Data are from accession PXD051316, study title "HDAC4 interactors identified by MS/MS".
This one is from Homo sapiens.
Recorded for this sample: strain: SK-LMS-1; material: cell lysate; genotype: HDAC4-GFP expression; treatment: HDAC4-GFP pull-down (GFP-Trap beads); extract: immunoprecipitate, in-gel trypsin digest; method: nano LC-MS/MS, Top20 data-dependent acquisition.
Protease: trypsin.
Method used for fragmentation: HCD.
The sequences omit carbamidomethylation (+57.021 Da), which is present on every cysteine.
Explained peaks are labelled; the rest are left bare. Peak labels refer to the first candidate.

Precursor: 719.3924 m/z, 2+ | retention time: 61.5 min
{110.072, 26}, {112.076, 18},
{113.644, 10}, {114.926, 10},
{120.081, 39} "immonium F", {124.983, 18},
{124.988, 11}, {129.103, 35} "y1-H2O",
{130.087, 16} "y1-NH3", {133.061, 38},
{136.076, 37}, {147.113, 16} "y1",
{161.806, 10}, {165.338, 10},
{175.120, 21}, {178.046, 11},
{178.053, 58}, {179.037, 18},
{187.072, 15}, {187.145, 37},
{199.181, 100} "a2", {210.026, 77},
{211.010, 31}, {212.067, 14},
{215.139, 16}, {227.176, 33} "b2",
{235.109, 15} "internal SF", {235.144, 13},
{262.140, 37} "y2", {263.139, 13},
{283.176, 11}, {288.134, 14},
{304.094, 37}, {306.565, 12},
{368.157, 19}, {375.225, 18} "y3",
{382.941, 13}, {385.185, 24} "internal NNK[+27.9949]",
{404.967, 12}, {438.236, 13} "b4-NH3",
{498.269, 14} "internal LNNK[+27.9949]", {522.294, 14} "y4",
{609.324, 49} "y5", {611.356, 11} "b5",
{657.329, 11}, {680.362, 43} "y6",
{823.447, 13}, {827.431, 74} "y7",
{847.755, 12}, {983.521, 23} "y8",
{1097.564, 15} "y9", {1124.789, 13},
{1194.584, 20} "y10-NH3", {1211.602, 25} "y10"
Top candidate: LLNNK[+27.9949]FASFIDK (prob. 90%)
Modifications: formylation on K5; Chemical formula: C67H104N16O19; Matched intensity: 48%; Bonds covered: 10 of 11; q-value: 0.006; From protein: Keratin, type II cytoskeletal 4 (KRT4, P19013); Position in protein: 143-154; Protein's organism: Homo sapiens; Observed mass: 1436.770 Da